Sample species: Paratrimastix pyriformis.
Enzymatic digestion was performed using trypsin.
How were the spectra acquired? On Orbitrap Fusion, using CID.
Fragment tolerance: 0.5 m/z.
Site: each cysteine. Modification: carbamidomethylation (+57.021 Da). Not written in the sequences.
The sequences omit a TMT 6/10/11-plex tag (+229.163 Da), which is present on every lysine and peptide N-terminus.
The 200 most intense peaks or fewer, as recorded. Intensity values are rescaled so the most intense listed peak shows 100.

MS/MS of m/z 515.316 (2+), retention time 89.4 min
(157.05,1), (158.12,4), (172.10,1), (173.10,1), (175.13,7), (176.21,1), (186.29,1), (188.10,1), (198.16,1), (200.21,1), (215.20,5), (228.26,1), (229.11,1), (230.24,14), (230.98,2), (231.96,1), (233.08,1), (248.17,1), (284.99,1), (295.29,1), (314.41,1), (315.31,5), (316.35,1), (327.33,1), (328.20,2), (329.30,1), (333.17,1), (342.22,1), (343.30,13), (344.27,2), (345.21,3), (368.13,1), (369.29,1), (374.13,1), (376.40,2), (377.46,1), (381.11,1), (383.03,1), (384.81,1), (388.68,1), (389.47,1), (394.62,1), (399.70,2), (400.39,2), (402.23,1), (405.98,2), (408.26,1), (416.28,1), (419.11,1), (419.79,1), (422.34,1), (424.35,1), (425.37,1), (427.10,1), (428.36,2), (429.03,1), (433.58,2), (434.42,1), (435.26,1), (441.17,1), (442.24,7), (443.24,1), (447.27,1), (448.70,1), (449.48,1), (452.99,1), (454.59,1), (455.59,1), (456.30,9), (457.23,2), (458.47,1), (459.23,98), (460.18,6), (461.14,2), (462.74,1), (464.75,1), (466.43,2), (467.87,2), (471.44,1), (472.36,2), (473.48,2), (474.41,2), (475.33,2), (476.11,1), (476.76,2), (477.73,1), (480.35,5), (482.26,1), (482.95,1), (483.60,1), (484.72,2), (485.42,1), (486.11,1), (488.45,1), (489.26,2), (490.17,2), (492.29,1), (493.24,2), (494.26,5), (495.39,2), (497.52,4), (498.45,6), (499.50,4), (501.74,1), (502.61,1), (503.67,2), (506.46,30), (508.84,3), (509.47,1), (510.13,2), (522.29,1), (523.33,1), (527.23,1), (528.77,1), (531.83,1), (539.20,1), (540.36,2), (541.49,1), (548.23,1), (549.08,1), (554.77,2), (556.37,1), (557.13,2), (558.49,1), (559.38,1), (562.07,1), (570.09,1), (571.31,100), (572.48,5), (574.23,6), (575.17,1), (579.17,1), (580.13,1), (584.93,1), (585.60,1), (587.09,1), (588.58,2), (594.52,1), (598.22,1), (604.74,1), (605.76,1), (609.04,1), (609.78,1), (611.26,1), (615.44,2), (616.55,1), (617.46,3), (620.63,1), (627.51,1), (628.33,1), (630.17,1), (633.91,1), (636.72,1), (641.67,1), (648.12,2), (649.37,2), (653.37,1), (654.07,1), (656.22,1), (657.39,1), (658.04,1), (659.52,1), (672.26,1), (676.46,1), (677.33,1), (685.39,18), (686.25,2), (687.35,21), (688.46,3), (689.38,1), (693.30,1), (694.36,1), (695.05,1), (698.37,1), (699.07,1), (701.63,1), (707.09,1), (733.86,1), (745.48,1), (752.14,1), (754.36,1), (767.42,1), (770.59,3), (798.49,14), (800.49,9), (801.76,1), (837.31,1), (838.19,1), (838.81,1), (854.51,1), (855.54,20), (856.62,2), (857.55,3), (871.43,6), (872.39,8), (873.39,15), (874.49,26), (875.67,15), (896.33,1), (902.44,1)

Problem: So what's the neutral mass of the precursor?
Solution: 1028.617 Da, where the mass equals 2 times (m/z − 1.00728).

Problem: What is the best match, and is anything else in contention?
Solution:
- LLDNLGR [99%]

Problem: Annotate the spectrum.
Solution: 158.12: y_1-17, 175.13: y_1, 230.24: y_4^2, 315.31: a_1, 328.20: y_3-17, 343.30: b_1, 345.21: y_3, 442.24: y_4-17, 443.24: y_4-17 M+1, 456.30: b_2, 457.23: b_2 M+1, 459.23: y_4, 460.18: y_4 M+1, 506.46: precursor-18^2, 571.31: b_3, 572.48: b_3 M+1, 574.23: y_5, 575.17: y_5 M+1, 685.39: b_4, 686.25: b_4 M+1, 687.35: y_6, 688.46: y_6 M+1, 798.49: b_5, 855.54: b_6, 856.62: b_6 M+1

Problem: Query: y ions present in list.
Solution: y1, y3, y4, y5 and y6.

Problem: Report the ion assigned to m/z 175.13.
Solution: m/z 175.13 is assigned as y_1, that is, the last residue (R), charge 1+.